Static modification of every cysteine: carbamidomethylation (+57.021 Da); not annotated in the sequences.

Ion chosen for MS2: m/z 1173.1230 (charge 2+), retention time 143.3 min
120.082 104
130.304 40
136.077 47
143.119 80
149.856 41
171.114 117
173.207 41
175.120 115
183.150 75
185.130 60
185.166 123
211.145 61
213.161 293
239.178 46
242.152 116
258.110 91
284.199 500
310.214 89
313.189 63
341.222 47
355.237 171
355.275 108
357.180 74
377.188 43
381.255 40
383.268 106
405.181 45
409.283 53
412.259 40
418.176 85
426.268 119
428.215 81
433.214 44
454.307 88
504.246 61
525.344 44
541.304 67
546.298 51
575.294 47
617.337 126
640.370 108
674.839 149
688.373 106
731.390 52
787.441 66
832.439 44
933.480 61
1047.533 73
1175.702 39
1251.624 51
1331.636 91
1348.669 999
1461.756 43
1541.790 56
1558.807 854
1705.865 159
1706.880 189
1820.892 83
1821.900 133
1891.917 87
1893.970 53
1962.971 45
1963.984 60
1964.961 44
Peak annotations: 175.120 [y1], 617.337 [y5], 731.390 [y6], 832.439 [y7], 933.480 [y8], 1047.533 [y9], 1251.624 [y11], 1348.669 [y12], 674.839 [y12++], 1461.756 [y13], 1558.807 [y14], 1705.865 [y15], 1820.892 [y16], 1891.917 [y17], 1962.971 [y18], 213.161 [b2], 284.199 [b3], 383.268 [b4], 454.307 [b5], 525.344 [b6], 640.370 [b7], 787.441 [b8], 1331.636 [y12-NH3], 1541.790 [y14-NH3], 185.166 [a2], 355.275 [a4], 143.119 [int(AV-CO)], 171.114 [int(AV)], 183.150 [int(PI-CO)], 185.130 [int(LA)], 211.145 [int(PI)], 242.152 [int(AVA)], 258.110 [int(AAD)], 313.189 [int(AVAA)], 355.237 [int(LAVA)], 357.180 [int(VAAD)], 405.181 [int(AADF)], 120.082 [immonium F], 1706.880 [y15 M+1], 1821.900 [y16 M+1], 1963.984 [y18 M+1]
Ranking:
- VLAVAADFPIPGFNTTNTNNLR: confident
Modified residues: none
Elemental formula: C105H165N29O32
Calculated monoisotopic mass: 2344.2175 Da
Precursor error: +5.9 ppm
Intensity explained: 82%
Source protein: Alpha-1,4 glucan phosphorylase (GPH1, A0A1D8PQQ3)
Protein positions: 276-297
Observed mass: 2344.231 Da

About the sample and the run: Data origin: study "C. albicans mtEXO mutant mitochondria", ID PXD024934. Biological source: Candida albicans. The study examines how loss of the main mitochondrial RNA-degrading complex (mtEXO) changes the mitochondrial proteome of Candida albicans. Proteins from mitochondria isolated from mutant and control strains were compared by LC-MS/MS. Experimental condition: material: isolated mitochondria; extract: FASP trypsin digest. Protease: trypsin. Precursors were fragmented using HCD; instrument: LTQ Orbitrap Elite.